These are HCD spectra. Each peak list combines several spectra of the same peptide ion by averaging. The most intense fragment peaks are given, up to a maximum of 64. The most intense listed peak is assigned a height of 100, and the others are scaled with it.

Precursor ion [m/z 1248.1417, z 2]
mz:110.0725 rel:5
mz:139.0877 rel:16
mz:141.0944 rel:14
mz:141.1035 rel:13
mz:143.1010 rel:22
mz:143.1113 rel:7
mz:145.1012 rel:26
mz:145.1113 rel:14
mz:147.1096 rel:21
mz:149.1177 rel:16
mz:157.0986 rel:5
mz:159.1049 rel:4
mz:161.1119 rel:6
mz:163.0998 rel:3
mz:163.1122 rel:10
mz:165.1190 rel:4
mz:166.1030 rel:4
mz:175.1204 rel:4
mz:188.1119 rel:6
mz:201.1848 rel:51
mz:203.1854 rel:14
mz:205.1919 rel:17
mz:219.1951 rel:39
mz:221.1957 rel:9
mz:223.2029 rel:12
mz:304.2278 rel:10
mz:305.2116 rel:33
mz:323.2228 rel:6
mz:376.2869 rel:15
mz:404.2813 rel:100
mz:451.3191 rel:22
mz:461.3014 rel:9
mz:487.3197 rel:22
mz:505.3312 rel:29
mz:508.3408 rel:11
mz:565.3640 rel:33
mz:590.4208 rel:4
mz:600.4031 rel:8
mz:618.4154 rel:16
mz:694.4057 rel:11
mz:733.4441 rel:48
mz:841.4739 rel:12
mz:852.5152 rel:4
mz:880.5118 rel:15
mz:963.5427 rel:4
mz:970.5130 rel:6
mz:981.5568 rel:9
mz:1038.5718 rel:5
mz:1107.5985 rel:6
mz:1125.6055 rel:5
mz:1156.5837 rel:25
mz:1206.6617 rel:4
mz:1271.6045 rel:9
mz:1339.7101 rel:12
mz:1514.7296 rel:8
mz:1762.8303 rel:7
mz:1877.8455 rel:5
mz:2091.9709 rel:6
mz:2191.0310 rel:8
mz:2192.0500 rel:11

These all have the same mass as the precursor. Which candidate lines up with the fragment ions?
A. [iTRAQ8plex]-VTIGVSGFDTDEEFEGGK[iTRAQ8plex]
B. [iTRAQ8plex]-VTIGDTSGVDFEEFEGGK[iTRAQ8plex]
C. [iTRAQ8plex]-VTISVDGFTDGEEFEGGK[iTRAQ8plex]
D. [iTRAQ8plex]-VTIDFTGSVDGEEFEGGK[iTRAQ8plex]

Option D, [iTRAQ8plex]-VTIDFTGSVDGEEFEGGK[iTRAQ8plex]. How many b and y ions does each candidate match? 11 for A, 11 for B, 14 for C and 19 for D.

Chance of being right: 99%
Peak assignments: whole tag at 305.2116, a1 at 376.2869, b1 at 404.2813, y1 at 451.3191, b2-H2O at 487.3197, b2 at 505.3312, y2 at 508.3408, y3 at 565.3640, a3 at 590.4208, b3-H2O at 600.4031, b3 at 618.4154, y4 at 694.4057, b4 at 733.4441, y5 at 841.4739, a5 at 852.5152, b5 at 880.5118, b6-H2O at 963.5427, y6 at 970.5130, b6 at 981.5568, b7 at 1038.5718, b8-H2O at 1107.5985, b8 at 1125.6055, y8 at 1156.5837, b9-H2O at 1206.6617, y9 at 1271.6045, b10 at 1339.7101, y12 at 1514.7296, y14 at 1762.8303